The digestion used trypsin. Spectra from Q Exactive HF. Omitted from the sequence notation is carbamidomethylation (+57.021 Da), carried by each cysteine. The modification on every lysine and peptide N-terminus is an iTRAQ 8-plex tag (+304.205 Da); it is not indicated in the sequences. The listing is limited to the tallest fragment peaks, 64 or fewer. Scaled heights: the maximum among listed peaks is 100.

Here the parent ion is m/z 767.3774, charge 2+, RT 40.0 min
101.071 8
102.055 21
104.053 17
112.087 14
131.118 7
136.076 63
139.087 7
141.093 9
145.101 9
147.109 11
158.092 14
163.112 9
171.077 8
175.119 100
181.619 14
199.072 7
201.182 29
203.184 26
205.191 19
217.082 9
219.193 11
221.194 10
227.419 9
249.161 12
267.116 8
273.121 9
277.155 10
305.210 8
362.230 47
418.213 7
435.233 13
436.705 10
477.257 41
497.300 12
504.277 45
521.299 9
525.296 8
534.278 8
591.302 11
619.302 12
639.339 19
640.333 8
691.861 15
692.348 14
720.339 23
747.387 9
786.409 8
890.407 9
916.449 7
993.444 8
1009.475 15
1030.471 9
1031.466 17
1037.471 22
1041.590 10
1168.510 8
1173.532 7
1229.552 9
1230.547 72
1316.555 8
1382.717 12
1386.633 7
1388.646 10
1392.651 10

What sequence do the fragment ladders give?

The precursor sits at m/z 767.3774 with charge 2+, so the neutral mass is 1532.740 Da.

y series, reading in from the C-terminus, initial value water plus a proton (19.018):
y1 175.119: +156.101 = R
y? 504.277: +329.158 = an open gap
y? 619.302: +115.025 = D
Subtract the last y ion from the whole peptide (MH+): 914.45 = an open gap

Starting from a proton (1.007), the b series reads from the N-terminus:
b1 362.230: +361.223 = G with the terminal +304.21
b2 525.296: +163.066 = Y
b3 639.339: +114.043 = N
b4 786.409: +147.070 = F
b6 1030.471: +244.062 = tentatively D + E, order unknown

The complement of y 619.302 lies 129.04 from b 786.409: E

That gives GYNFED[329.158 Da]R; these steps do not settle the rest.

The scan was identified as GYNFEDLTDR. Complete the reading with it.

329.158 = LTD (calculated 329.159)
Calculated mass 1532.741 Da; observed 1532.740 Da.

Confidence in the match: 99%
Matched peaks:
y(1)	175.12
imm. Y	136.08
b(1)	362.23
y(4)	504.28
imm. E	102.06
b(3)	639.34
imm. R-NH3	112.09
y(1)-NH3	158.09
a(2)	497.30
y(5)	619.30
b(6)	1030.47
y(2)-NH3	273.12
intact tag	305.21
b(2)	525.30
b(4)	786.41